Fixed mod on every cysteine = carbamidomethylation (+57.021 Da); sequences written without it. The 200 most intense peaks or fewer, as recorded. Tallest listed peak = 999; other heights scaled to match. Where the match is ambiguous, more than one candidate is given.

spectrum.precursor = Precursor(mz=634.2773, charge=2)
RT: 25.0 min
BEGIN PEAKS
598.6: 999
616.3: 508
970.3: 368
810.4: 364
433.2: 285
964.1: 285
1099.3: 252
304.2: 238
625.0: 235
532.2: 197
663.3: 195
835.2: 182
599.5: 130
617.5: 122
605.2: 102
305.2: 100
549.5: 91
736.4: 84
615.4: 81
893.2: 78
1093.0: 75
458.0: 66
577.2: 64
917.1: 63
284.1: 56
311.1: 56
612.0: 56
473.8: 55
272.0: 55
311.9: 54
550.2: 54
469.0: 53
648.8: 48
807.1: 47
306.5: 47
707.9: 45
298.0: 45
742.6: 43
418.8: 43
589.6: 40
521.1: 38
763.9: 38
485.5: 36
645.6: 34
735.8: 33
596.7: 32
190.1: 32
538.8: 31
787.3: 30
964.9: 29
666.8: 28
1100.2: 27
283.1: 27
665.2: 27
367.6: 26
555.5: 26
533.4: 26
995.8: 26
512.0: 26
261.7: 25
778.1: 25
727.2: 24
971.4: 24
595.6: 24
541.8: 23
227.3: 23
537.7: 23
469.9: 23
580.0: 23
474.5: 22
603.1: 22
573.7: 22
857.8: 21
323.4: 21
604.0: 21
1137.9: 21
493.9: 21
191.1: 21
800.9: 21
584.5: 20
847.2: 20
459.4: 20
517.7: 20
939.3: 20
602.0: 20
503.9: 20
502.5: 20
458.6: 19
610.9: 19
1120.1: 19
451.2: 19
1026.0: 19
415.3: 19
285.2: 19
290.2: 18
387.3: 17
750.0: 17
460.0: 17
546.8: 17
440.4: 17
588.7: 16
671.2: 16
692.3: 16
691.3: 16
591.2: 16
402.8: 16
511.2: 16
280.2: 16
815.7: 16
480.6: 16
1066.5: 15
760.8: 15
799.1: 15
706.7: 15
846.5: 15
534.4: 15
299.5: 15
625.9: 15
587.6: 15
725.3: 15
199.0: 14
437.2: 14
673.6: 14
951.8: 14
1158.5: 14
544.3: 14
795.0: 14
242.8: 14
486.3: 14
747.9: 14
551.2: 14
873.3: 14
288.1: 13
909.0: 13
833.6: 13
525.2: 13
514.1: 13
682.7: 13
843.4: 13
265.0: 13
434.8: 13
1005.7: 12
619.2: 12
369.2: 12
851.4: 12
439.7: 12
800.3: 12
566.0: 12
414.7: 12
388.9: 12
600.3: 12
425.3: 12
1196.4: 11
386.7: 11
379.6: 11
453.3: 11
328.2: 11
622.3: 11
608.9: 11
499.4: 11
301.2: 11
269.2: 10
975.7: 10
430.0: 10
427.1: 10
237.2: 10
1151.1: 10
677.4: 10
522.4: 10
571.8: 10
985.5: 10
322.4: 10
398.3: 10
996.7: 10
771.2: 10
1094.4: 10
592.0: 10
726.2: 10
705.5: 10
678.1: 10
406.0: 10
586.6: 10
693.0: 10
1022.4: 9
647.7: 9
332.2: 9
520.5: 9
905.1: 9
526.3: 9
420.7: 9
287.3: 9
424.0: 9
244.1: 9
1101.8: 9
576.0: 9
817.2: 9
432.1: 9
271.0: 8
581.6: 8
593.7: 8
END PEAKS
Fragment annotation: 298.0 [b3+], 304.2 [y2+], 433.2 [y3+], 458.0 [b4+], 532.2 [y4+], 533.4 [y4+ M+1], 598.6 [y9++], 605.2 [b5+], 625.0 [prec-H2O++], 663.3 [y5+], 736.4 [b6+], 810.4 [y6+], 835.2 [b7+], 964.1 [b8+], 970.3 [y7+], 971.4 [y7+ M+1], 1099.3 [y8+], 1100.2 [y8+ M+1]
Rank 1: APECFMVEER - 99%
Modifications: only the fixed ones
Chemical formula: C53H82N14O18S2
Share of listed intensity explained: 46%
Bond coverage: 8 of 9
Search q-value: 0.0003
Protein match: Malate dehydrogenase (Oxaloacetate-decarboxylating) (NADP(+)) (Amuc_2106, B2UPN7)
Position in protein: 140-149
Protein's organism: Akkermansia muciniphila

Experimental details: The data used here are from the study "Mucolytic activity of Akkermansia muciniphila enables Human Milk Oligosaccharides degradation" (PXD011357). Sampled organism(s): Akkermansia muciniphila ATCC BAA-835. The study asks whether Akkermansia muciniphila can grow on human milk and degrade human milk oligosaccharides using its mucin-degrading enzymes. Label-free proteomics compared cells grown in basal medium with purified mucin (15 h) against cells grown with 10% human milk (48 h), with 4 biological replicates each and each gel lane cut into three slices. Experimental condition: strain: Muc T (ATCC BAA-835); material: cells; genotype: wild type; medium: basal medium with 0.5% purified mucin; time: 15 h. Proteins were subjected to digestion with trypsin. Mass spectrometer: LTQ Orbitrap. Fragmentation method: CID. The fragment scans are low resolution (about ±0.5 m/z).